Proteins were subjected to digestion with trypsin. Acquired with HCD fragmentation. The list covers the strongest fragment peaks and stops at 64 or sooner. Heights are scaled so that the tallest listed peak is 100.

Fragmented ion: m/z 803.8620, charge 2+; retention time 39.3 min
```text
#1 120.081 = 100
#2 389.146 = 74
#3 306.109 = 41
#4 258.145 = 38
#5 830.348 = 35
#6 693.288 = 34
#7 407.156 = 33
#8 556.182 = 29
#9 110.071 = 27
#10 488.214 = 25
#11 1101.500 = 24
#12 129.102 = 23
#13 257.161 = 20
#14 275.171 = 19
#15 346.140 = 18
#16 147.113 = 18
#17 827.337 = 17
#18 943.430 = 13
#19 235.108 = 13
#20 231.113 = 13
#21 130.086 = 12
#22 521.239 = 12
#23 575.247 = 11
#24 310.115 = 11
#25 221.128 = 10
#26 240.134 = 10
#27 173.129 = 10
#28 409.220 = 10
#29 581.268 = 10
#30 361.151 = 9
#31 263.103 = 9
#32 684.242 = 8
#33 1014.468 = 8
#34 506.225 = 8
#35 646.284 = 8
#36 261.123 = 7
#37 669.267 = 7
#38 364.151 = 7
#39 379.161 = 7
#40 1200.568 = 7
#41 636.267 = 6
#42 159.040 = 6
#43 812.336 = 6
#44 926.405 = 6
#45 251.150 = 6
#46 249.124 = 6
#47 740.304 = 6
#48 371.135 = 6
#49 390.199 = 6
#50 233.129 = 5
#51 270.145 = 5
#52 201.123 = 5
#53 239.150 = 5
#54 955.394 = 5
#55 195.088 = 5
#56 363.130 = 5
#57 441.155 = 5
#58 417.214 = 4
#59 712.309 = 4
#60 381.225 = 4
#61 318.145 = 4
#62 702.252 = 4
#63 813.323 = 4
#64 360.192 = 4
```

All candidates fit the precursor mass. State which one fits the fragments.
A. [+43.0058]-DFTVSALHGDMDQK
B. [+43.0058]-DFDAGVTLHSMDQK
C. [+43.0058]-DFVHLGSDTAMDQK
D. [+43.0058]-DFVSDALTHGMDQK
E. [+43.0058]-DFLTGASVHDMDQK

Chosen: A ([+43.0058]-DFTVSALHGDMDQK). The matched b and y ions number 15 for A, 6 for B, 6 for C, 6 for D and 7 for E.

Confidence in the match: very high
Assigned peaks: y1 at 147.113, y2 at 275.171, y3 at 390.199, y4 at 521.239, y5 at 636.267, y6 at 693.288, y7 at 830.348, y8 at 943.430, y9 at 1014.468, y10 at 1101.500, y11 at 1200.568, b1 at 159.040, b2 at 306.109, b3 at 407.156, b4 at 506.225, y1-H2O at 129.102, y1-NH3 at 130.086, y2-H2O at 257.161, y2-NH3 at 258.145, y7-H2O at 812.336, y7-NH3 at 813.323, y8-NH3 at 926.405, b3-H2O at 389.146, b4-H2O at 488.214, b5-H2O at 575.247, b6-H2O at 646.284, a3 at 379.161, internal TV-CO at 173.129, internal HG at 195.088, internal TV at 201.123, internal FT-CO at 221.128, internal FT-H2O at 231.113, internal FT at 249.124, internal LH at 251.150, internal HGD at 310.115, internal SALH at 409.220, internal HGDM at 441.155, H immonium at 110.071, F immonium at 120.081